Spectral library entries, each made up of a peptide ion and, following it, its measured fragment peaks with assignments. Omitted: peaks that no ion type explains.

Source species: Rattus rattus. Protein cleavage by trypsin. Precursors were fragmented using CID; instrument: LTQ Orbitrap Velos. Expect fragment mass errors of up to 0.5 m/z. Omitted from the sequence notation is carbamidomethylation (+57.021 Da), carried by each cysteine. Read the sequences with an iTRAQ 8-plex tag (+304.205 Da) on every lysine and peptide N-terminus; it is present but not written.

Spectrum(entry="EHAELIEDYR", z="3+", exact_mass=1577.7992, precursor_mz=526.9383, peaks=[(286.32, 21, "b2++"), (321.64, 16, "b3++"), (338.27, 93, "y2+"), (386.39, 49, "b4++"), (434.19, 26, "b1+"), (442.88, 55, "b5++"), (453.29, 5, "y3+"), (499.40, 27, "b6++"), (563.66, 8, "b7++"), (571.32, 14, "b2+"), (573.39, 4, "y9++"), (582.29, 13, "y4+"), (583.31, 3, "y4+ iso1"), (621.47, 100, "b8++"), (642.38, 5, "b3+"), (695.34, 17, "y5+"), (696.45, 5, "y5+ iso1"), (771.46, 7, "b4+"), (808.50, 14, "y6+"), (809.48, 4, "y6+ iso1"), (884.55, 7, "b5+"), (885.52, 3, "b5+ iso1"), (937.50, 9, "y7+"), (938.53, 4, "y7+ iso1"), (1008.55, 3, "y8+")])
Match confidence: confident, 99%

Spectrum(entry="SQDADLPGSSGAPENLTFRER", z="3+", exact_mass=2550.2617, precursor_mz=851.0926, peaks=[(392.35, 5, "b1+"), (520.28, 3, "b2+"), (617.09, 4, "y10++"), (635.39, 21, "b3+"), (706.44, 3, "b4+"), (732.58, 3, "y13++"), (761.22, 9, "y14++"), (809.63, 20, "y15++"), (821.49, 58, "y6+ or b5+"), (857.27, 10, "y16-H2O++ or b15-H2O++"), (866.30, 100, "y16++ or b15++"), (918.50, 4, "y7-NH3+"), (934.60, 22, "b6+"), (935.55, 10, "y7+"), (936.59, 3, "y7+ iso1"), (959.30, 35, "y18++"), (1016.72, 6, "y19++"), (1124.33, 55, "b19++"), (1144.58, 11, "y9-NH3+"), (1145.60, 4, "y9-NH3+ iso1"), (1161.62, 4, "y9+"), (1162.68, 3, "y9+ iso1"), (1390.75, 3, "b12+"), (1617.76, 2, "y15+")])
Match confidence: confident, 98%

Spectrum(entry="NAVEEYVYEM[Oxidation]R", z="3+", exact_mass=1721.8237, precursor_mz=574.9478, peaks=[(322.24, 7, "y2+"), (357.29, 4, "y5++"), (419.30, 4, "b1+"), (424.38, 12, "b5++"), (438.82, 8, "y6++"), (451.26, 31, "y3+"), (452.21, 4, "y3+ iso1"), (490.31, 16, "b2+"), (503.29, 7, "y7++"), (505.83, 52, "b6++"), (589.37, 24, "b3+"), (590.43, 3, "b3+ iso1"), (596.25, 6, "y4-H2O+"), (597.33, 2, "y4-H2O+ iso1"), (614.28, 100, "y4+"), (615.30, 22, "y4+ iso1"), (713.38, 37, "y5+"), (714.37, 10, "y5+ iso1"), (718.45, 14, "b4+"), (719.46, 2, "b4+ iso1"), (847.53, 47, "b5+"), (848.48, 11, "b5+ iso1"), (876.42, 12, "y6+"), (877.53, 4, "y6+ iso1"), (1005.50, 4, "y7+"), (1010.55, 31, "b6+"), (1011.52, 11, "b6+ iso1"), (1109.59, 9, "b7+"), (1110.62, 4, "b7+ iso1"), (1134.56, 6, "y8+"), (1135.53, 3, "y8+ iso1")])
Match confidence: confident, 99%

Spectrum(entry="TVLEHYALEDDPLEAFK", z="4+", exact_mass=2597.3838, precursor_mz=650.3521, peaks=[(299.78, 4, "y2++"), (399.87, 3, "y4++"), (451.42, 62, "y1+"), (452.38, 6, "y1+ iso1"), (505.02, 4, "y6++"), (560.00, 8, "b7++"), (598.46, 68, "y2+"), (599.46, 16, "y2+ iso1"), (616.50, 10, "b8++"), (669.51, 40, "y3+"), (670.51, 11, "y3+ iso1"), (681.27, 10, "b9++"), (738.62, 9, "b10++"), (780.60, 3, "y4-H2O+"), (787.21, 23, "b11-H2O++"), (796.18, 100, "b11++"), (798.54, 15, "y4+"), (799.55, 4, "y4+ iso1"), (835.67, 3, "b12-H2O++"), (844.44, 11, "b12++"), (901.32, 40, "b13++"), (965.85, 21, "b14++"), (1001.37, 30, "b15++")])
Match confidence: confident, 99%

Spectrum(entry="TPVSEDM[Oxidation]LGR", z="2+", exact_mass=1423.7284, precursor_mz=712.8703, peaks=[(406.30, 34, "b1+"), (407.32, 3, "b1+ iso1"), (492.28, 19, "y4+"), (493.29, 4, "y4+ iso1"), (602.40, 8, "b3+"), (607.30, 9, "y5+"), (818.55, 5, "b5+"), (823.46, 8, "y7+"), (915.54, 10, "b6-H2O+"), (916.52, 3, "b6-H2O+ iso1"), (933.51, 22, "b6+"), (934.59, 8, "b6+ iso1"), (1019.55, 100, "y9+"), (1020.55, 37, "y9+ iso1")])
Match confidence: confident, 99%